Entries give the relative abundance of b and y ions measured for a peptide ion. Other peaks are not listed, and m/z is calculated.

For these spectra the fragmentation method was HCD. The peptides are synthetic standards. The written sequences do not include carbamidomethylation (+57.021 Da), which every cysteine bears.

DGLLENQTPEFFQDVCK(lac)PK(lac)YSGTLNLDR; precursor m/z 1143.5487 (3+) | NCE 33
(173.056,0.01) <b2+>, (175.119,0.18) <y1+>, (286.140,0.15) <b3+>, (290.146,0.06) <y2+>, (399.224,0.05) <b4+>, (403.230,0.05) <y3+>
(517.273,0.08) <y4+>, (528.266,0.03) <b5+>, (630.357,0.05) <y5+>, (642.309,0.03) <b6+>, (668.349,0.18) <y11++>, (731.405,0.02) <y6+>
(768.407,0.04) <y12++>, (770.368,0.04) <b7+>, (788.426,0.15) <y7+>, (871.416,0.08) <b8+>, (875.458,0.32) <y8+>, (1038.521,0.32) <y9+>
(1097.511,0.02) <b10+>, (1238.638,0.09) <y10+>, (1244.579,0.02) <b11+>, (1335.690,1.00) <y11+>, (1535.806,0.10) <y12+>

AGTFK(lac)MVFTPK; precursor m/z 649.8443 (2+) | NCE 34
(129.066,0.05) <b2+>, (147.113,0.17) <y1+>, (230.114,0.18) <b3+>, (244.166,1.00) <y2+>, (345.213,0.40) <y3+>, (377.182,0.02) <b4+>
(461.757,0.06) <y7++>, (492.282,0.18) <y4+>, (535.291,0.08) <y8++>, (577.298,0.06) <b5+>, (585.815,0.01) <y9++>, (591.350,0.24) <y5+>
(614.326,0.01) <y10++>, (708.339,0.02) <b6+>, (722.391,0.68) <y6+>, (807.407,0.02) <b7+>, (922.507,0.56) <y7+>, (954.475,0.01) <b8+>
(1055.523,0.01) <b9+>, (1069.575,0.22) <y8+>, (1170.623,0.03) <y9+>, (1227.644,0.02) <y10+>

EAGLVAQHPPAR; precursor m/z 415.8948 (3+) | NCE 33
(172.108,0.01) <y3++>, (175.119,0.15) <y1+>, (201.087,0.02) <b2+>, (220.634,0.06) <y4++>, (246.156,0.01) <y2+>, (258.108,0.01) <b3+>
(289.164,0.18) <y5++>, (343.209,0.10) <y3+>, (371.193,0.04) <b4+>, (388.712,0.12) <y7++>, (438.246,0.13) <y8++>, (440.262,1.00) <y4+>
(494.788,0.01) <y9++>, (523.299,0.02) <y10++>, (558.817,0.01) <y11++>, (577.320,0.26) <y5+>, (705.379,0.08) <y6+>, (776.416,0.13) <y7+>
(875.485,0.03) <y8+>

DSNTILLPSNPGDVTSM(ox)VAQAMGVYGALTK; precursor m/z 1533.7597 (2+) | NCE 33
(147.113,0.16) <y1+>, (418.157,1.00) <b4+>, (531.241,0.56) <b5+>, (644.325,0.68) <b6+>, (652.366,0.44) <y6+>, (808.456,0.29) <y8+>
(1010.534,0.28) <y10+>

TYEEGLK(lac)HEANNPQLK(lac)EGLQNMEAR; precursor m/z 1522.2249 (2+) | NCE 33
(175.119,0.41) <y1+>, (246.156,0.45) <y2+>, (265.118,0.14) <b2+>, (620.282,0.26) <y5+>, (693.309,0.14) <b6+>, (748.341,0.18) <y6+>
(918.446,0.77) <y8+>, (1030.484,0.29) <b8+>, (1047.489,0.62) <y9+>, (1159.527,0.23) <b9+>, (1230.564,0.17) <b10+>, (1247.605,0.58) <y10+>
(1344.607,0.21) <b11+>, (1360.689,0.27) <y11+>, (1458.650,0.31) <b12+>, (1585.800,1.00) <y13+>, (1699.843,0.33) <y14+>, (1884.923,0.23) <y16+>

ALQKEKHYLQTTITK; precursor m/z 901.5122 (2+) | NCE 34
(147.113,0.24) <y1+>, (185.128,0.19) <b2+>, (248.160,0.34) <y2+>, (313.187,0.65) <b3+>, (361.245,0.16) <y3+>, (462.292,0.65) <y4+>
(691.398,1.00) <y6+>, (804.483,0.83) <y7+>, (1104.605,0.44) <y9+>

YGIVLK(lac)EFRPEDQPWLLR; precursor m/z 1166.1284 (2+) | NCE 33
(175.119,0.36) <y1+>, (221.092,0.06) <b2+>, (288.203,0.07) <y2+>, (334.176,0.20) <b3+>, (401.287,0.02) <y3+>, (433.245,0.09) <b4+>
(546.329,0.03) <b5+>, (684.419,0.11) <y5+>, (728.888,0.13) <y11++>, (746.445,0.04) <b6+>, (812.478,1.00) <y6+>, (893.468,0.02) <y13++>
(927.505,0.09) <y7+>, (1022.531,0.02) <b16++>, (1153.600,0.27) <y9+>, (1178.657,0.11) <b9+>, (1404.752,0.09) <b11+>, (1519.779,0.83) <b12+>
(1585.812,0.02) <y12+>, (1647.838,0.10) <b13+>

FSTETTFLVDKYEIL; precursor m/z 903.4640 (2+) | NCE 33
(132.102,0.44) <y1+>, (235.108,0.79) <b2+>, (245.186,1.00) <y2+>, (336.155,0.19) <b3+>, (465.198,0.29) <b4+>, (665.387,0.42) <y5+>
(667.293,0.31) <b6+>, (780.414,0.52) <y6+>, (879.482,0.38) <y7+>, (992.566,0.28) <y8+>, (1026.514,0.13) <b9+>, (1139.635,0.36) <y9+>
(1240.682,0.16) <y10+>, (1432.699,0.24) <b12+>, (1561.742,0.54) <b13+>

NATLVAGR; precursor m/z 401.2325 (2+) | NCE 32
(175.119,0.42) <y1+>, (186.087,0.21) <b2+>, (201.627,0.01) <y4++>, (232.140,0.09) <y2+>, (258.169,0.01) <y5++>, (287.135,0.06) <b3+>
(303.178,0.26) <y3+>, (308.692,0.01) <y6++>, (344.211,0.01) <y7++>, (402.246,1.00) <y4+>, (499.287,0.02) <b5+>, (515.330,0.34) <y5+>
(570.325,0.07) <b6+>, (616.378,0.50) <y6+>, (627.346,0.01) <b7+>, (687.415,0.05) <y7+>

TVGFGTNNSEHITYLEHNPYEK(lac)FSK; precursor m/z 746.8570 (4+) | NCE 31
(147.113,0.27) <y1+>, (201.123,1.00) <b2+>, (234.145,0.22) <y2+>, (258.145,0.39) <b3+>, (291.168,0.01) <y4++>, (381.213,0.13) <y3+>
(405.213,0.02) <b4+>, (437.221,0.01) <y6++>, (462.235,0.01) <b5+>, (485.748,0.06) <y7++>, (581.329,0.16) <y4+>, (611.299,0.28) <y9++>
(659.995,0.03) <y15+++>, (672.313,0.04) <b18+++>, (675.820,0.01) <y10++>, (710.372,0.10) <y5+>, (732.362,0.07) <y11++>, (759.019,0.01) <b20+++>
(770.034,0.03) <y18+++>, (791.368,0.02) <b8+>, (802.033,0.01) <b21+++>, (808.049,0.10) <y19+++>, (817.894,0.01) <b15++>, (841.731,0.01) <y20+++>
(860.738,0.41) <y21+++>, (864.417,0.09) <y13++>, (873.435,0.03) <y6+>, (909.761,0.12) <y22+++>, (917.761,0.09) <b23+++>, (920.959,0.05) <y14++>
(928.768,0.51) <y23+++>, (970.488,0.78) <y7+>, (989.489,0.25) <y15++>, (1054.010,0.08) <y16++>, (1056.493,0.01) <b19++>, (1084.531,0.27) <y8+>
(1097.526,0.09) <y17++>, (1138.024,0.01) <b20++>, (1154.548,0.08) <y18++>, (1202.546,0.05) <b21++>, (1211.569,0.13) <y19++>, (1221.590,0.07) <y9+>
(1262.093,0.07) <y20++>, (1290.604,0.04) <y21++>, (1302.604,0.01) <b22++>, (1350.632,0.05) <y10+>, (1419.654,0.01) <b24++>, (1463.717,0.02) <y11+>
(1727.828,0.04) <y13+>, (1840.912,0.01) <y14+>

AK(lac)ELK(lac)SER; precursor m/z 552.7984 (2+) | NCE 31
(175.119,0.25) <y1+>, (272.160,0.37) <b2+>, (296.158,0.03) <y4++>, (304.162,0.04) <y2+>, (391.194,0.24) <y3+>, (401.203,0.20) <b3+>
(417.222,0.03) <y6++>, (514.287,0.05) <b4+>, (517.280,0.09) <y7++>, (591.310,0.21) <y4+>, (704.394,0.39) <y5+>, (714.403,0.02) <b5+>
(833.436,1.00) <y6+>, (930.478,0.01) <b7+>, (1033.552,0.03) <y7+>

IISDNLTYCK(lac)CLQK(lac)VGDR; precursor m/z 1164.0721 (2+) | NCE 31
(175.119,0.60) <y1+>, (227.175,0.48) <b2+>, (290.146,0.11) <y2+>, (314.207,0.10) <b3+>, (347.167,1.00) <y3+>, (429.234,0.11) <b4+>
(446.236,0.54) <y4+>, (543.277,0.45) <b5+>, (646.352,0.51) <y5+>, (656.361,0.11) <b6+>, (757.409,0.15) <b7+>, (774.410,0.50) <y6+>
(841.400,0.04) <b13++>, (887.495,0.19) <y7+>, (920.472,0.04) <b8+>, (941.458,0.15) <b14++>, (1019.503,0.07) <b16++>, (1080.503,0.05) <b9+>
(2013.937,0.03) <y15+>